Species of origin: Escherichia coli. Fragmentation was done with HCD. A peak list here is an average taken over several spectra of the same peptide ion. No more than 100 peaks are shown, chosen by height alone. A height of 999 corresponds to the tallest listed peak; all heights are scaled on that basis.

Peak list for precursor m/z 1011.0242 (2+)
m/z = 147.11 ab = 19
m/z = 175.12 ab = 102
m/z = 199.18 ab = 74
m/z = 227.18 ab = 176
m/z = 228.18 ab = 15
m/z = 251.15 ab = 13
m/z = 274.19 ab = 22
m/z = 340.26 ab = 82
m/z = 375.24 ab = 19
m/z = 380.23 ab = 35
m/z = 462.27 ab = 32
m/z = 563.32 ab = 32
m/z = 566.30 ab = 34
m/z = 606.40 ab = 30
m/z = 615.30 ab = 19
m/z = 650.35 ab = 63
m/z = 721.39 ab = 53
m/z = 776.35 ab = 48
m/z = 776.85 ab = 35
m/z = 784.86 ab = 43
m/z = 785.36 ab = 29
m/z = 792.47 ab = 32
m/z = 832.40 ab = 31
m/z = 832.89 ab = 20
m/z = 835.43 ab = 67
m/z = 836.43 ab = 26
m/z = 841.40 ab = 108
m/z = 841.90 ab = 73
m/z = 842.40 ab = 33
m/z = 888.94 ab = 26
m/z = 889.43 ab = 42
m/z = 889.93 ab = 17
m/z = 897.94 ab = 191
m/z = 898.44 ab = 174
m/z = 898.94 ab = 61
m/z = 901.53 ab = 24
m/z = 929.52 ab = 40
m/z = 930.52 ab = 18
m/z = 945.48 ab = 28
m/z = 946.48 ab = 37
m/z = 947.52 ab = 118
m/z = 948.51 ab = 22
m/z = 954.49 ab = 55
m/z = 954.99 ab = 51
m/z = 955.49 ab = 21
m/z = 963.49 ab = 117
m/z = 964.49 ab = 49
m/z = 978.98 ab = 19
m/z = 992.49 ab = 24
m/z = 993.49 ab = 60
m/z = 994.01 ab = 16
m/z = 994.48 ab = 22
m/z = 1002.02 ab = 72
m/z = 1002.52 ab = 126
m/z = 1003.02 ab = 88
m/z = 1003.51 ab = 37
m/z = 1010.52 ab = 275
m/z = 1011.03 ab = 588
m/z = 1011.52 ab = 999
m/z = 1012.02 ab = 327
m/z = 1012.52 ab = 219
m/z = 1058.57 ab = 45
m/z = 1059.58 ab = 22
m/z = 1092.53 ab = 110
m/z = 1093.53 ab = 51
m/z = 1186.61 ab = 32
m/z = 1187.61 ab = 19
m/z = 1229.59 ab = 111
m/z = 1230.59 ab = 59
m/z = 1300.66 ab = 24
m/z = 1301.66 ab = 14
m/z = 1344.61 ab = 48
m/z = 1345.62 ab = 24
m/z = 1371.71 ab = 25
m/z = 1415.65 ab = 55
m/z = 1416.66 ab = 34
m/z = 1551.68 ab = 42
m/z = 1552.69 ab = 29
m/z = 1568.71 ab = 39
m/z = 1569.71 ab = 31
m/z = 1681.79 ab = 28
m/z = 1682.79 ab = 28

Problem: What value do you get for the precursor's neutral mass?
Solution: 2020.034 Da = 2 × (m/z − 1.00728).

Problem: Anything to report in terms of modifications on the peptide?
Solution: Yes, oxidation on H5.

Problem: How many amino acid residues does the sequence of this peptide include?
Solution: It has 18 residues.

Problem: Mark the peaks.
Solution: 175.12 y1+, 199.18 a2+, 227.18 b2+, 228.18 b2+ 13C, 274.19 y2+, 340.26 b3+, 375.24 y3+, 380.23 int. ILH[Oxidation], 462.27 y4+, 563.32 y5+, 606.40 b5+, 615.30 y11++, 650.35 y6+, 721.39 y7+, 776.35 y14-NH3++, 776.85 y14-NH3++ 13C, 784.86 y14++, 785.36 y14++ 13C, 792.47 b7+, 832.40 y15-H2O++, 832.89 y15-H2O++ 13C, 835.43 y8+, 836.43 y8+ 13C, 841.40 y15++, 841.90 y15++ 13C, 842.40 y15++ 13C2, 888.94 y16-H2O++, 889.43 y16-NH3++, 889.93 y16-NH3++ 13C, 897.94 y16++, 898.44 y16++ 13C, 898.94 y16++ 13C2, 901.53 a8+, 929.52 b8+, 930.52 b8+ 13C, 945.48 y9-H2O+, 954.49 y17++, 954.99 y17++ 13C, 955.49 y17++ 13C2, 963.49 y9+, 964.49 y9+ 13C, 1002.02 precursor-H2O++, 1002.52 precursor-NH3++, 1003.02 precursor-NH3++ 13C, 1003.51 precursor-NH3++ 13C2, 1011.03 precursor++, 1011.52 precursor++ 13C, 1012.02 precursor++ 13C2, 1012.52 precursor++ 13C3, 1058.57 b9+, 1059.58 b9+ 13C, 1092.53 y10+, 1093.53 y10+ 13C, 1186.61 b10+, 1187.61 b10+ 13C, 1229.59 y11+, 1230.59 y11+ 13C, 1300.66 b11+, 1301.66 b11+ 13C, 1344.61 y12+, 1345.62 y12+ 13C, 1371.71 b12+, 1415.65 y13+, 1416.66 y13+ 13C, 1551.68 y14-NH3+, 1552.69 y14-NH3+ 13C, 1568.71 y14+, 1569.71 y14+ 13C, 1681.79 y15+, 1682.79 y15+ 13C

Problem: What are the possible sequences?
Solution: ILILH[Oxidation]ADHEQNASTSTVR (0.99)

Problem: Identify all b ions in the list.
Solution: b2, b3, b5, b7, b8, b9, b10, b11 and b12.

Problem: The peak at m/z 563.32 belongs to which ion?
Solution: The ion y5+ gives the peak at m/z 563.32; it corresponds to the last 5 residues (TSTVR), charge 1+.

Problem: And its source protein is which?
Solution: Citrate synthase (gltA, P0ABH7), residues 223 to 240.

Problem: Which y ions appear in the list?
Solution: y1, y2, y3, y4, y5, y6, y7, y8, y9, y10, y11, y12, y13, y14, y15, y16 and y17.